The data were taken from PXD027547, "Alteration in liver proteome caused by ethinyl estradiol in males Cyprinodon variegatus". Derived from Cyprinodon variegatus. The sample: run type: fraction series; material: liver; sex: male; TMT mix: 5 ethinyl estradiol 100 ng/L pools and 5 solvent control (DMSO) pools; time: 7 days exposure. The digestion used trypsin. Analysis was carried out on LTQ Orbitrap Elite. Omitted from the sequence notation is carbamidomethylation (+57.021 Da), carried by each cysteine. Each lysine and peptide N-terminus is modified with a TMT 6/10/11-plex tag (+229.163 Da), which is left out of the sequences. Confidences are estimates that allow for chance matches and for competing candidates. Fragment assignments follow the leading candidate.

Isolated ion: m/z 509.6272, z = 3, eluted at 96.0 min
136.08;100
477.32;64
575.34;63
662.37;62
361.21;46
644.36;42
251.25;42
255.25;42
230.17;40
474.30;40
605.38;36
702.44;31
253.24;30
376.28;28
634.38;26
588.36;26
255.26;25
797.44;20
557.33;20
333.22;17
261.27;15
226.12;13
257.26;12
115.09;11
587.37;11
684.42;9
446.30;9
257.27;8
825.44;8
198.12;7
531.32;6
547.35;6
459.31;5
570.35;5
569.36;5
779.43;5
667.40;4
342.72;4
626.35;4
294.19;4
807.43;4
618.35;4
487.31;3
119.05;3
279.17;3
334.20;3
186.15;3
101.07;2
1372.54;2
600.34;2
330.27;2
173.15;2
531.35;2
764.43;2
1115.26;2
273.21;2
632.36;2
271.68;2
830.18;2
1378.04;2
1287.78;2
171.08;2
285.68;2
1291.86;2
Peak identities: 136.08 imm Y, 477.32 y2, 575.34 b3, 662.37 b4, 361.21 b1, 644.36 b4-H2O, 230.17 tag ion, 474.30 b2, 605.38 y3, 702.44 y4, 376.28 y1, 634.38 a4, 588.36 y3-NH3, 797.44 a5, 557.33 b3-H2O, 333.22 a1, 226.12 internal-PQ, 587.37 y3-H2O, 684.42 y4-H2O, 446.30 a2, 825.44 b5, 198.12 internal-PQ-CO, 547.35 a3, 459.31 y2-H2O, 342.72 y4-H2O^2, 294.19 y3-H2O^2, 807.43 b5-H2O, 101.07 imm Q
Assignment: MLTSYPQTK, 99%
Modifications: only the fixed ones
Calculated monoisotopic mass: 1525.8580 Da
Precursor mass error: +1.2 ppm
Bonds covered: 8 of 8
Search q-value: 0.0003
Protein match: Hemoglobin subunit alpha-A (A0A3Q2D3G2)
Residues whose order the peaks leave open: none